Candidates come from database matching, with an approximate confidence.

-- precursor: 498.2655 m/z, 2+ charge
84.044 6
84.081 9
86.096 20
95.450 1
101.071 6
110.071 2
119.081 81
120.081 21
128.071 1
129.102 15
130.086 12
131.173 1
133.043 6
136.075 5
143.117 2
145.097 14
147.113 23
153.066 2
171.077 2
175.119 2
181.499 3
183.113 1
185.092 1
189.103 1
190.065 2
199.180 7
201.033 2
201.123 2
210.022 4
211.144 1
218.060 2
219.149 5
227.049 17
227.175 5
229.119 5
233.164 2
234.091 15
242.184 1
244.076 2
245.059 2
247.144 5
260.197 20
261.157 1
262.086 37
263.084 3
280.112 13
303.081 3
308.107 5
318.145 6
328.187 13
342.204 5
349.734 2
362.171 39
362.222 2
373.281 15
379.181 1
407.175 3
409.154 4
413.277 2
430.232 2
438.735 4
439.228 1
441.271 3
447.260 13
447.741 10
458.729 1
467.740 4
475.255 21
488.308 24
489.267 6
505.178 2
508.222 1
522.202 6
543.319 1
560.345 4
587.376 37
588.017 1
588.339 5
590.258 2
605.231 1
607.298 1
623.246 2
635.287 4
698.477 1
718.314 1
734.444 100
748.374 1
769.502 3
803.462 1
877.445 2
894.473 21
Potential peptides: {"TC[Carbamidomethyl]FVDLLK": "99%"}
Monoisotopic mass: 994.5158 Da
Precursor mass error: +0.7 ppm
Share of listed intensity explained: 69%
Backbone bonds with an ion: 7 of 7
Protein match: IMC sub-compartment protein ISP1 (ISP1, A0A125YZB4)
Location: 165-172
Protein's organism: Toxoplasma gondii
Residues whose order the peaks leave open: none
Peaks accounted for: [(84.081, "imm. K-NH3"), (86.096, "imm. L/I"), (120.081, "imm. F"), (129.102, "y1-H2O"), (130.086, "y1-NH3"), (133.043, "imm. C(cam)"), (147.113, "y1"), (199.180, "internal-LL-CO"), (201.123, "internal-DL-CO"), (219.149, "internal-FV-CO"), (227.175, "internal-LL"), (229.119, "internal-DL"), (234.091, "a2"), (242.184, "y2-H2O"), (244.076, "b2-H2O"), (247.144, "internal-FV"), (260.197, "y2"), (262.086, "b2"), (280.112, "internal-C[Carbamidomethyl]F-CO"), (308.107, "internal-C[Carbamidomethyl]F"), (328.187, "internal-VDL"), (342.204, "internal-DLL"), (362.171, "internal-FVD"), (373.281, "y3"), (407.175, "internal-C[Carbamidomethyl]FV"), (409.154, "b3"), (438.735, "y7-H2O^2"), (439.228, "y7-NH3^2"), (441.271, "internal-VDLL"), (447.741, "y7^2"), (475.255, "internal-FVDL"), (488.308, "y4"), (508.222, "b4"), (522.202, "internal-C[Carbamidomethyl]FVD"), (587.376, "y5"), (623.246, "b5"), (734.444, "y6"), (877.445, "y7-NH3"), (894.473, "y7")]

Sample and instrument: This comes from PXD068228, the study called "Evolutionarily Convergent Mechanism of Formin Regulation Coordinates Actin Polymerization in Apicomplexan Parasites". The analysed material came from Toxoplasma gondii ME49. Sample details: strain: ME49; extract: in-gel tryptic digest. Digested with trypsin. Run on Orbitrap Eclipse.